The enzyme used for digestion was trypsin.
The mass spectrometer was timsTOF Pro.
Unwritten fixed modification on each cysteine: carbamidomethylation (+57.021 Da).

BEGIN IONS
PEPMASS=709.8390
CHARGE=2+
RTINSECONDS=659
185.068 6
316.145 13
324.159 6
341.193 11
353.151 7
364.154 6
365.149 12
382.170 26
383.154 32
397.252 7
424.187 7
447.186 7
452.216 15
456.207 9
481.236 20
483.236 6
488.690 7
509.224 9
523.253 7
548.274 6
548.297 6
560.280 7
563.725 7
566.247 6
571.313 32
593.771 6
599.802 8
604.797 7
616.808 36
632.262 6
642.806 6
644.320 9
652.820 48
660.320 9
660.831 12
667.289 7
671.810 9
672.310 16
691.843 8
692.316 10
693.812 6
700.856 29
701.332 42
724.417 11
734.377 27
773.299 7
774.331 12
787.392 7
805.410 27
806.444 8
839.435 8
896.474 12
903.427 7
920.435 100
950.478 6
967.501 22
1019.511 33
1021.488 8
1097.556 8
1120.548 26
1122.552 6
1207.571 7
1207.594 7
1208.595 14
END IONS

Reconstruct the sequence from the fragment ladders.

The 2+ precursor ion, m/z 709.8390, has neutral mass 1417.663 Da.

Series: y; read from: C-terminus; start: water plus a proton (19.018):
y? 397.252: +378.234 = an unread stretch
y? 571.313: +174.061 = maybe S + S
y? 734.377: +163.064 = Y
y? 805.410: +71.033 = A
y? 920.435: +115.025 = D
y? 1019.511: +99.076 = V
y? 1120.548: +101.037 = T
y? 1207.594: +87.046 = S
Remaining mass between the last y ion and MH+: 211.08 = a gap that may be N + P (this step gives no order)

Partial sequence: <211.08>STVDAY<174.061><378.234>.

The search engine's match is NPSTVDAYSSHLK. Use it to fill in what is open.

The gap of 211.08 is NP, calculated 211.096.
The gap of 174.061 is SS, calculated 174.064.
The gap of 378.234 is HLK, calculated 378.238.
The whole peptide comes to 1417.684 Da, against 1417.663 measured.

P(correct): 99%
Labelled peaks: 397.252 -> y3 | 571.313 -> y5 | 734.377 -> y6 | 805.410 -> y7 | 920.435 -> y8 | 1019.511 -> y9 | 1120.548 -> y10 | 1207.594 -> y11 | 652.820 -> y12 2+ | 787.392 -> y7-H2O | 382.170 -> b4-H2O | 383.154 -> b4-NH3 | 481.236 -> b5-H2O | 667.289 -> b7-H2O | 701.332 -> precursor-NH3 2+ | 316.145 -> TVD internal